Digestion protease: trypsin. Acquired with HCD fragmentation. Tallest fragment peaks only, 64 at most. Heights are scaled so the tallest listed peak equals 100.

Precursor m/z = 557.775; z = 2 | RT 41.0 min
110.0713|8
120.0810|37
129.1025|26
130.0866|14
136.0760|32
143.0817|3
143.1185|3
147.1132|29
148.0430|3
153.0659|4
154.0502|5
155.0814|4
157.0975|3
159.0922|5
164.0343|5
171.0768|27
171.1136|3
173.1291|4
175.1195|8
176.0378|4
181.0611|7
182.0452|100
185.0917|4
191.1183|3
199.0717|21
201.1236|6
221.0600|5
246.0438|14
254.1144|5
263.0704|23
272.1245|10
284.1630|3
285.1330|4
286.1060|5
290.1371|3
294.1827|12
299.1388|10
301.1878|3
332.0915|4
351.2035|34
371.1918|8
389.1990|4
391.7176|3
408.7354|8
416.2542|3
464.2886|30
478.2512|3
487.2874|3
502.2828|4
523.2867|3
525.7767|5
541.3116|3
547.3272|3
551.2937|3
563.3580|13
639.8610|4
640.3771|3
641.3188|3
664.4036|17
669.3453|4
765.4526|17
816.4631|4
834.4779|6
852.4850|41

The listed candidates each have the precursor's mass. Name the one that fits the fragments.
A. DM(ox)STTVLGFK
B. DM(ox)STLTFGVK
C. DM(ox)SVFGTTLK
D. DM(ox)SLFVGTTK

(A)
Matched b and y ions: 9 for A, 5 for B, 4 for C and 4 for D.

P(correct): 0.99
Annotation: y8 852.49 | imm(F) 120.08 | y3 351.20 | y4 464.29 | y1 147.11 | y1-H2O 129.10 | b2 263.07 | b2-CH4SO 199.07 | y7 765.45 | y6 664.40 | y1-NH3 130.09 | y5 563.36 | y2 294.18 | internal-STT-H2O 272.12 | y8-H2O 834.48 | b3-CH4SO 286.11 | precursor-CH4SO++ 525.78 | b3-H2O 332.09 | internal-STT 290.14